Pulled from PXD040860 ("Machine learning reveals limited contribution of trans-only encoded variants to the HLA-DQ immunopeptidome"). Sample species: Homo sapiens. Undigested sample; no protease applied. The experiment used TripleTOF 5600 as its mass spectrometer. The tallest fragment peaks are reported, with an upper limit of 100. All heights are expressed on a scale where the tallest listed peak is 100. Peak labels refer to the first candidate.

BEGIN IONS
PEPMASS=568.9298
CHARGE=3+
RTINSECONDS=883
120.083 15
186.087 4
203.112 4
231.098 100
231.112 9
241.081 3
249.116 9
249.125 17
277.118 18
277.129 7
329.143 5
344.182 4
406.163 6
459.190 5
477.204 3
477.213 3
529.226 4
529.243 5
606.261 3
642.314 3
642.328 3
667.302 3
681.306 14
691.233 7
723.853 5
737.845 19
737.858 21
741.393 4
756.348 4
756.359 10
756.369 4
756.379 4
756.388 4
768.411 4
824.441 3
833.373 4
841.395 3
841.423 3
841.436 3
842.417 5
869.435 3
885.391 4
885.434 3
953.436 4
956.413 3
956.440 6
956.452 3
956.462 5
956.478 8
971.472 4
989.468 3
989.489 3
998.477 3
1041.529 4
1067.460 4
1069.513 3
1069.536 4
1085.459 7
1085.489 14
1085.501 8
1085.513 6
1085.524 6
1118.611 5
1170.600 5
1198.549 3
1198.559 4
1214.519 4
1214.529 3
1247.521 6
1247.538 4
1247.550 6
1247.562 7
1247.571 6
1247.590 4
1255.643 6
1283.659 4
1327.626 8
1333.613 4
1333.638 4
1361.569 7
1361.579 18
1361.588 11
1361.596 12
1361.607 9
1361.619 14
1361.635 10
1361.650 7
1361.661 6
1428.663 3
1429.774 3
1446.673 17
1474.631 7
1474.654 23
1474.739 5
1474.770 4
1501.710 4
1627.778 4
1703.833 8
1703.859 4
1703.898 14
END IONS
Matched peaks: 231.098: y2; 344.182: y3; 971.472: y8; 1428.663: y12; 277.118: b2; 406.163: b3; 477.204: b4; 833.373: b7; 989.468: b8; 1247.550: b10; 1361.596: b11; 681.306: b11(2+); 1474.654: b12; 737.845: b12(2+); 459.190: b4-H2O; 249.125: a2; 1333.613: a11; 1446.673: a12; 329.143: AEQ internal; 529.243: REEN internal; 120.083: imm(F)
Rank 1: FEEAEQVREENLPD
Conf.: 99%
Mods: none | Explained intensity: 39% | Bond coverage: 9 of 13 | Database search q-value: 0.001 | Protein match: Golgi integral membrane protein 4 (GOLIM4, O00461) | Position in protein: 562-575 | Order not shown by the fragments: F1-E2, E5-Q6, P13-D14